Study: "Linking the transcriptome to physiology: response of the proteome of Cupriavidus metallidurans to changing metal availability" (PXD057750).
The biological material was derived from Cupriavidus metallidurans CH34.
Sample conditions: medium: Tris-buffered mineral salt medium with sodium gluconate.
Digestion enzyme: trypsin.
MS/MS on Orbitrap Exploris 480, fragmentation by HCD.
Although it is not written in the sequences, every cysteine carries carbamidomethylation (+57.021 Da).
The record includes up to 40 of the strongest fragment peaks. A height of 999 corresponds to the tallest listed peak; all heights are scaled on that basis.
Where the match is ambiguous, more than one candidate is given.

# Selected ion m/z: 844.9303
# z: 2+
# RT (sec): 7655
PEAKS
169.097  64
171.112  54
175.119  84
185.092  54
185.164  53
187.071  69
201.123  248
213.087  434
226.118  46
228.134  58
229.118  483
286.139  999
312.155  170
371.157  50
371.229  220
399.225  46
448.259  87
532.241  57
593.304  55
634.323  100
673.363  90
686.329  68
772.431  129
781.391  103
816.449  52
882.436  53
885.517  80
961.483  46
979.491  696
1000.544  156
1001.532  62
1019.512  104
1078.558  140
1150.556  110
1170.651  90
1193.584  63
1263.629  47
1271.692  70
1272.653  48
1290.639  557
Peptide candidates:
* VEGLPDVPTFGEMGLK - 99%
Modified residues: none; Monoisotopic mass: 1687.8491 Da; Bonds covered: 10 of 15; Taxon: Cupriavidus metallidurans; Precursor neutral mass: 1687.846 Da
Peak assignments: 448.259 (y4); 634.323 (y6 +GE); 781.391 (y7 +F); 882.436 (y8 +T); 979.491 (y9 +P); 1078.558 (y10 +V); 1193.584 (y11 +D); 1290.639 (y12 +P); 229.118 (b2 +VE); 286.139 (b3 +G); 399.225 (b4 +L); 961.483 (y9-H2O); 201.123 (a2); 371.229 (a4); 171.112 (internal GL); 185.092 (internal PD-CO); 187.071 (internal EG); 213.087 (internal PD); 312.155 (internal PDV); 532.241 (internal PTFGE)